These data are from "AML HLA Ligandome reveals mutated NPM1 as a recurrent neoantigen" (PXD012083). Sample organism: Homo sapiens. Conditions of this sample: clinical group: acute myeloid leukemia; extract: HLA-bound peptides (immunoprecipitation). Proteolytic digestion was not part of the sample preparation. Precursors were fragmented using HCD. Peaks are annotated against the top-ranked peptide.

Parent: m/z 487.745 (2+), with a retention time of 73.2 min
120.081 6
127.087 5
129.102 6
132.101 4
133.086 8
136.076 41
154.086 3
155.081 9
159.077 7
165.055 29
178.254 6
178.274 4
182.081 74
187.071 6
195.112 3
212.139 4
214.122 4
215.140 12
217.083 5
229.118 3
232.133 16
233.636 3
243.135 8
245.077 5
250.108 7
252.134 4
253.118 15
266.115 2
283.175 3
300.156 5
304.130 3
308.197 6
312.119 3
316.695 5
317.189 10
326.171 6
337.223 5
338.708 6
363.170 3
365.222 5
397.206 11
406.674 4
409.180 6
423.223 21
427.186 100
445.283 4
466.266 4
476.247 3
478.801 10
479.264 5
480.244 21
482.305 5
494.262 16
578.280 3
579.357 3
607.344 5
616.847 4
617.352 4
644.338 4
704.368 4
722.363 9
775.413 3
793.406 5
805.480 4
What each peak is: 182.08 (y1 +Y), 253.12 (y2 +A), 578.28 (y5 +PLD), 243.14 (b2 +LE), 300.16 (b3 +G), 397.21 (b4 +P), 494.26 (b5 +P), 607.34 (b6 +L), 722.36 (b7 +D), 793.41 (b8 +A), 476.25 (b5-H2O), 704.37 (b7-H2O), 215.14 (a2), 466.27 (a5), 252.13 (internal-GPP), 308.20 (internal-PPL), 326.17 (internal-PLD), 423.22 (internal-PPLD), 136.08 (immonium Y)
Candidate: LEGPPLDAY - firm
Share of listed intensity explained: 41%
Bond coverage: 7 of 8
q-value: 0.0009
Source protein: Poly(rC)-binding protein 1 (PCBP1, Q15365)
Species: Homo sapiens
Precursor neutral mass: 973.475 Da
Residues whose order the peaks leave open: L1-E2